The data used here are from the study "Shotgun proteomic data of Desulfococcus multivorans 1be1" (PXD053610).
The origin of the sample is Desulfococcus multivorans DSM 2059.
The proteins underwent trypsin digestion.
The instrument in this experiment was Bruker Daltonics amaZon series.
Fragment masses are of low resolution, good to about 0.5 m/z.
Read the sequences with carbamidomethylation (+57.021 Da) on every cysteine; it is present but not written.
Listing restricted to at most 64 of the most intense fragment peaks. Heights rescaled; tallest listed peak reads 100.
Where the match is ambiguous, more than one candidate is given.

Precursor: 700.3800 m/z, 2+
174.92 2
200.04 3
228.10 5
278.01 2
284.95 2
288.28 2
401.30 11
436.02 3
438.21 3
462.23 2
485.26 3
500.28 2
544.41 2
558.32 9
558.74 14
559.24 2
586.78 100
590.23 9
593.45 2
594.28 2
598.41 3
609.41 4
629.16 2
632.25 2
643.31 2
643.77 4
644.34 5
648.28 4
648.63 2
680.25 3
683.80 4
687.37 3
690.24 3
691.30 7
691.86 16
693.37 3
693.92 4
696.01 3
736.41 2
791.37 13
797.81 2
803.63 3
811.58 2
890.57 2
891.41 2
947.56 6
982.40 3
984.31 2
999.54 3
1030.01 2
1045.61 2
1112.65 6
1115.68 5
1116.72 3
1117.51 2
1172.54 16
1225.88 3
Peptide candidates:
1. NIGPAGVCMVIIR (very high, 99%)
Intensity explained: 57% | Bonds covered: 7 of 12 | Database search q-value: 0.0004 | Protein match: Phosphoserine aminotransferase (serC, S7U1G3) | Residues: 198-210 | Order taken from the database: N1-I2, P4-A5, C8-V10, I12-R13
Fragment matches: y2+ 288.28, y3+ 401.30, y6+ 791.37, y7+ 890.57, y8+ 947.56, y10+ 1115.68, y10++ 558.74, y11+ 1172.54, y11++ 586.78, b2+ 228.10, b7+ 609.41, b10+ 999.54, b11+ 1112.65, y10+ isotope 1116.72